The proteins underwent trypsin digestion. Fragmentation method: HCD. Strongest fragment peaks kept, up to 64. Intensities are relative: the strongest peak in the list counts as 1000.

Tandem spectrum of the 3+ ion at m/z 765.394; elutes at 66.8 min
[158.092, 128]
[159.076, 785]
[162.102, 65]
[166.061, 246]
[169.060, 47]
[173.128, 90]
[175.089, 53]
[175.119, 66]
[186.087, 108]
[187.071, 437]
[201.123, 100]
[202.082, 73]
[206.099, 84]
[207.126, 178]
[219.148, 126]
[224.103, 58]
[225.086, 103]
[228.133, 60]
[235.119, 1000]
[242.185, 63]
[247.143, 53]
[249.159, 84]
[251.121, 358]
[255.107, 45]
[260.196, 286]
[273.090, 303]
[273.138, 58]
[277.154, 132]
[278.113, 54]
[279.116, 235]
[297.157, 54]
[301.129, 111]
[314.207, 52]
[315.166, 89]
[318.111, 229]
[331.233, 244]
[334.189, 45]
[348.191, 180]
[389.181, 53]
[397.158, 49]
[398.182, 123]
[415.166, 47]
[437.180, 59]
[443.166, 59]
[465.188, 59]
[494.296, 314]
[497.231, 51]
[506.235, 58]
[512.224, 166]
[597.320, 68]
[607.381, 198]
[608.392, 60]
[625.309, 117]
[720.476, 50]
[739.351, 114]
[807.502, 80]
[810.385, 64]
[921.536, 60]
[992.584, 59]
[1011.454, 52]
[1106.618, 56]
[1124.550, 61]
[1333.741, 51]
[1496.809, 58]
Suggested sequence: N(deam)AMFVPHYNLNANSIIYALK (50%); alternatively N(deam)AMFVPHYNLNANSILYALK (50%)
The sequence fits with Ile and with Leu.
Neutral mass: 2293.160 Da
Ion assignments for the leading candidate: [(159.08, "a2"), (187.07, "b2"), (494.30, "y4"), (260.20, "y2"), (331.23, "y3"), (318.11, "b3"), (607.38, "y5"), (348.19, "IYA internal"), (512.22, "PHYN internal"), (398.18, "PHY internal"), (625.31, "PHYNL internal"), (739.35, "PHYNLN internal"), (315.17, "NSI internal"), (807.50, "y7"), (242.19, "y2-H2O"), (921.54, "y8"), (992.58, "y9"), (1496.81, "y13"), (1106.62, "y10"), (297.16, "NSI-H2O internal"), (314.21, "y3-NH3"), (1333.74, "y12"), (169.06, "b2-H2O"), (334.19, "VPH internal")]